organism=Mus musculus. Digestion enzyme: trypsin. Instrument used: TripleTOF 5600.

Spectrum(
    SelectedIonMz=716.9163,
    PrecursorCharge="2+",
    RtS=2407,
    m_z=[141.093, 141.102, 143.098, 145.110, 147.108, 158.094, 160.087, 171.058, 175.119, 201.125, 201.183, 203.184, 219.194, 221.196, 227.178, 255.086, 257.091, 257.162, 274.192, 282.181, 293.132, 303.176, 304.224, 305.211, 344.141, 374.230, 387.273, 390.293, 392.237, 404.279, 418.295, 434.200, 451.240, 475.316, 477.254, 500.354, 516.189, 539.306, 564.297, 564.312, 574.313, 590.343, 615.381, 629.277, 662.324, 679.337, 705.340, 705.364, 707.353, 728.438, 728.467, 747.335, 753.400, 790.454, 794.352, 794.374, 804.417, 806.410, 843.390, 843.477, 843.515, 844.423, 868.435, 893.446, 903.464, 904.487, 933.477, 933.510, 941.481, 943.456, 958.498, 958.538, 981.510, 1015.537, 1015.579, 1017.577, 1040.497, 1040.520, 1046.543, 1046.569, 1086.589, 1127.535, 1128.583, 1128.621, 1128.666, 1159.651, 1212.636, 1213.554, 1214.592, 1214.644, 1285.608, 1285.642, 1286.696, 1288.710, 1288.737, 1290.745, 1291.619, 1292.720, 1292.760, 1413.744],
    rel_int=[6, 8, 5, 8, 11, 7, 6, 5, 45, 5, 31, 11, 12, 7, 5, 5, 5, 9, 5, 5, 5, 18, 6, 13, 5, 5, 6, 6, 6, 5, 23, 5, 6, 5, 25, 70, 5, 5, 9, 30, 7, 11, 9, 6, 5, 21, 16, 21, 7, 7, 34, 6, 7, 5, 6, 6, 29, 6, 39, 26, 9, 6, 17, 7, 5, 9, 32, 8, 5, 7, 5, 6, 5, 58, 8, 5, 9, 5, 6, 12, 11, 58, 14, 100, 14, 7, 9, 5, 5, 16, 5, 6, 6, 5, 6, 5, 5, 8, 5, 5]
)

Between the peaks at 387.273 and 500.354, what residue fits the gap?
With a residue mass of 113.084, leucine or isoleucine (L/I) matches the gap of 113.081.

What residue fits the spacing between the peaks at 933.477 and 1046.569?
Delta = 113.092; match: leucine or isoleucine (L/I) (residue mass 113.084).

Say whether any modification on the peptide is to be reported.
Yes, it carries an iTRAQ 8-plex tag on the N-terminus.

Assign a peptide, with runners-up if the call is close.
(itraq8)-LGDDIDLIVR (99%)

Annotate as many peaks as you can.
175.119 (y1 +R) | 274.192 (y2 +V) | 387.273 (y3 +I) | 500.354 (y4 +L) | 615.381 (y5 +D) | 728.467 (y6 +I) | 843.477 (y7 +D) | 1015.537 (y9 +GD) | 418.295 (b1 +(itraq8)-L) | 475.316 (b2 +G) | 590.343 (b3 +D) | 705.364 (b4 +D) | 933.477 (b6 +ID) | 1046.569 (b7 +L) | 1159.651 (b8 +I) | 158.094 (y1-NH3) | 257.162 (y2-NH3) | 941.481 (y8-NH3) | 305.211 (whole tag)

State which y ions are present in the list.
y1, y2, y3, y4, y5, y6, y7 and y9.

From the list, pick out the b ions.
b1, b2, b3, b4, b6, b7 and b8.

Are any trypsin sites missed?
No site was missed.